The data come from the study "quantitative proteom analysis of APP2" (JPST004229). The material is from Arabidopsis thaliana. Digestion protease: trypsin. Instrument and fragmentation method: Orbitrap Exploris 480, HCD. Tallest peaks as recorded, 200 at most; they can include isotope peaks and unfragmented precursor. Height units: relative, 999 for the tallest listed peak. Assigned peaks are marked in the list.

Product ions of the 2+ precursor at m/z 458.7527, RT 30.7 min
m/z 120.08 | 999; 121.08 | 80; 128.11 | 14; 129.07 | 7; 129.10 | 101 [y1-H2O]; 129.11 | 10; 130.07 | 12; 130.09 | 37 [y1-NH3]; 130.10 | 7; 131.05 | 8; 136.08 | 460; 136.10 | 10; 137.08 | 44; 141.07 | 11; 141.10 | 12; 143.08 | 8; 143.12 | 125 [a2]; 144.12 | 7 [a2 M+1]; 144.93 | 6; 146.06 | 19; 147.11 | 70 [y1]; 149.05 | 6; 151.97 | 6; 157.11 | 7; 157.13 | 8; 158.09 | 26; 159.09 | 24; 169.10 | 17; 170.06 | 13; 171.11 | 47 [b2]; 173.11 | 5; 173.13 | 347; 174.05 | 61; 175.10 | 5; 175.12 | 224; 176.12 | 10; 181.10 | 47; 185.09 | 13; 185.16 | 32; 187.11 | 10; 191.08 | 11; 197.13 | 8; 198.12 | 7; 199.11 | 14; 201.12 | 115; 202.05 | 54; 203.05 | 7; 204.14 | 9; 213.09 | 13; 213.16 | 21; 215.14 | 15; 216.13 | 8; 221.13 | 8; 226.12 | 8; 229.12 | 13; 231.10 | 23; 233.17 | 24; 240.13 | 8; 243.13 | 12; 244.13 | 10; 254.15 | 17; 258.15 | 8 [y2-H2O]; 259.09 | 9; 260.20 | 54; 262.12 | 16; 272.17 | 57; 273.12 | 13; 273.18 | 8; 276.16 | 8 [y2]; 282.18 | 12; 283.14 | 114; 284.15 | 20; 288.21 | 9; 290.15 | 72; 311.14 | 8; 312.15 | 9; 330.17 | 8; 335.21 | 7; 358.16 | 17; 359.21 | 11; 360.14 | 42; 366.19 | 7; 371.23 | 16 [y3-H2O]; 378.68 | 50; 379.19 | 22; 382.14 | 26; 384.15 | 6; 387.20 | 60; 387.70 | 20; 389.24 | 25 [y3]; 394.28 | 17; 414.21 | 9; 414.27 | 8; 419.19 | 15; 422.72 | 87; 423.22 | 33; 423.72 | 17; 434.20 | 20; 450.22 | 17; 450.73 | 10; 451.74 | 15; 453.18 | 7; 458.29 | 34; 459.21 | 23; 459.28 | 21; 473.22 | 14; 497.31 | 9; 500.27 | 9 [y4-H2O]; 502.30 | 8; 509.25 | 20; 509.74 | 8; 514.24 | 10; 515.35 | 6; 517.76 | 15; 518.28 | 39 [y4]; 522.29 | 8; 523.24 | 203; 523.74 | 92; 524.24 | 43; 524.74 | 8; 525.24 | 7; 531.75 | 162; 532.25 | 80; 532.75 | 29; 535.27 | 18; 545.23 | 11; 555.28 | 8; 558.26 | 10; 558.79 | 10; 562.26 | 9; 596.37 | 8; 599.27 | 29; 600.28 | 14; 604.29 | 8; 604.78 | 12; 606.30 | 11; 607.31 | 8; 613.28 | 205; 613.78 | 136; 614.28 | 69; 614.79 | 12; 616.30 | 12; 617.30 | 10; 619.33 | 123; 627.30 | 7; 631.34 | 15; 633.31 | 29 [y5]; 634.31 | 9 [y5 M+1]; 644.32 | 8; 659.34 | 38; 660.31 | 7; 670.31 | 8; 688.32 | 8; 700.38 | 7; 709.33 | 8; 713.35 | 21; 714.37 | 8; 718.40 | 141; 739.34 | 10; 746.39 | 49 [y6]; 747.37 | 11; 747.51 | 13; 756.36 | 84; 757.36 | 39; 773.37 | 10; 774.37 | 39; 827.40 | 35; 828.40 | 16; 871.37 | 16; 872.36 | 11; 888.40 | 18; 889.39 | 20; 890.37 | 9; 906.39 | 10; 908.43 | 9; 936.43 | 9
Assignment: AVLDELEK
Est. probability: 0.30
Runners-up: AVIDELEK (0.30); AVLDEIEK (0.30)
Mass alone cannot separate the I and L versions.
Neutral mass: 915.491 Da